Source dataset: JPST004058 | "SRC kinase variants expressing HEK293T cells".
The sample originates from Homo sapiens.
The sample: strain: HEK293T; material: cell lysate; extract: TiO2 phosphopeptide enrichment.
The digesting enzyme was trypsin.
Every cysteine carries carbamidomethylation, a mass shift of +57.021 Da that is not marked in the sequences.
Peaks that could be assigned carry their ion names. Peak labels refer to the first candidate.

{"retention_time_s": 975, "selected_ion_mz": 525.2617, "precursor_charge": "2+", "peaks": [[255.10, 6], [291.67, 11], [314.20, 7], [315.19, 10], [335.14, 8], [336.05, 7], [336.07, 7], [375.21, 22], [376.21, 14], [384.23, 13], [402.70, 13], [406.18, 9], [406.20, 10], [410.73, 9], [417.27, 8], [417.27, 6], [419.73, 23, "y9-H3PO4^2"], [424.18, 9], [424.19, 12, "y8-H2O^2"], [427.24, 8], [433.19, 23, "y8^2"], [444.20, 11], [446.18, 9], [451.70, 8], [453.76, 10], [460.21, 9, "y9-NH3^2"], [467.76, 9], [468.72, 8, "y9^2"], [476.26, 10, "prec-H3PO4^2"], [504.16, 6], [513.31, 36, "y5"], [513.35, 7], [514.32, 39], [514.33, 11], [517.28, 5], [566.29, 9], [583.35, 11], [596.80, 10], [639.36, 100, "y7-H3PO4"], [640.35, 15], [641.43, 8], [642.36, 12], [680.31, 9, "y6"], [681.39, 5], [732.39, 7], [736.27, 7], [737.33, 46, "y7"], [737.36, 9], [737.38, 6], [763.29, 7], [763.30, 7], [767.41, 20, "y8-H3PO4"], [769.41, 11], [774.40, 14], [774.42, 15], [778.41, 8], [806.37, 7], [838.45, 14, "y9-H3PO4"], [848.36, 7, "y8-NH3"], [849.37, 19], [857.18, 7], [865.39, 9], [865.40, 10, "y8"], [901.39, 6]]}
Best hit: LAQGS[Phospho]PAVAR
Est. probability: 0.99
Modifications: phosphorylation on S5
Calculated monoisotopic mass: 1048.5067 Da
Explained intensity: 39%
Protein: SH3 and PX domain-containing protein 2A (SH3PXD2A, Q5TCZ1)
Position in protein: 402-411
Residues the ladder does not order: P6-R10